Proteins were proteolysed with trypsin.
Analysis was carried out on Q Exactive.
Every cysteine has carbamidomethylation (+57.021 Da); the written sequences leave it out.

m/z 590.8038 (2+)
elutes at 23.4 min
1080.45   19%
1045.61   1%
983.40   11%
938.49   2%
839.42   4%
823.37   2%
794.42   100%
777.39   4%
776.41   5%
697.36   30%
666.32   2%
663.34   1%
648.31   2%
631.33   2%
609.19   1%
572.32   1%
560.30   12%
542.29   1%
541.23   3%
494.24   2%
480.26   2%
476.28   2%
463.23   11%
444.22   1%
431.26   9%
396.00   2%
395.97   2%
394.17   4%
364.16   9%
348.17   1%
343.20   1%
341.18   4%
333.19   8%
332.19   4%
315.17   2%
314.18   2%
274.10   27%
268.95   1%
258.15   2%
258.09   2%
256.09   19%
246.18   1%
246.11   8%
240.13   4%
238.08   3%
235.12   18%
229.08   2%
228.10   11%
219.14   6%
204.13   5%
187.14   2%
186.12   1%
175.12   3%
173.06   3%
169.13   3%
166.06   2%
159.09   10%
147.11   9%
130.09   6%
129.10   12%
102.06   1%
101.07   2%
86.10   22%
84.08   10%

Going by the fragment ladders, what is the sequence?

Precursor (2+) at m/z 590.8038: neutral mass 1179.593 Da.

The y ions, taken from the C-terminus, build up from water plus a proton (19.018):
y1 147.11: +128.09 = K
y2 204.13: +57.02 = G
y3 332.19: +128.06 = Q
y4 431.26: +99.07 = V
y5 560.30: +129.04 = E
y6 697.36: +137.06 = H
y7 794.42: +97.06 = P
Whole peptide (MH+) minus the last y ion: 386.18 = a stretch that the mass alone does not identify

b series, read from the N-terminus, starting from a proton (1.007):
b2 173.06: +172.05 = a gap, perhaps D + G
b3 274.10: +101.04 = T

The complement of y 794.42 lies 113.09 from b 274.10: L/I

Combined: <172.05>TLPHEVQGK. These steps give only the mass of each gap. Each L may be isoleucine.

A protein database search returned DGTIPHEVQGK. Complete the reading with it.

The gap of 172.05 is DG, calculated 172.048.
Whole peptide: calculated 1179.588 Da, measured 1179.593.

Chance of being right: 99%
Ions assigned: 84.08 (immonium K-NH3); 86.10 (immonium L/I); 101.07 (immonium Q); 102.06 (immonium E); 129.10 (y1-H2O); 130.09 (y1-NH3); 147.11 (y1); 173.06 (b2); 186.12 (y2-H2O); 204.13 (y2); 235.12 (int(PH)); 246.11 (a3); 256.09 (b3-H2O); 274.10 (b3); 314.18 (y3-H2O); 315.17 (y3-NH3); 332.19 (y3); 364.16 (int(PHE)); 431.26 (y4); 463.23 (int(PHEV)); 494.24 (int(HEVQ)); 542.29 (y5-H2O); 560.30 (y5); 648.31 (int(PHEVQG)); 697.36 (y6); 776.41 (y7-H2O); 777.39 (y7-NH3); 794.42 (y7)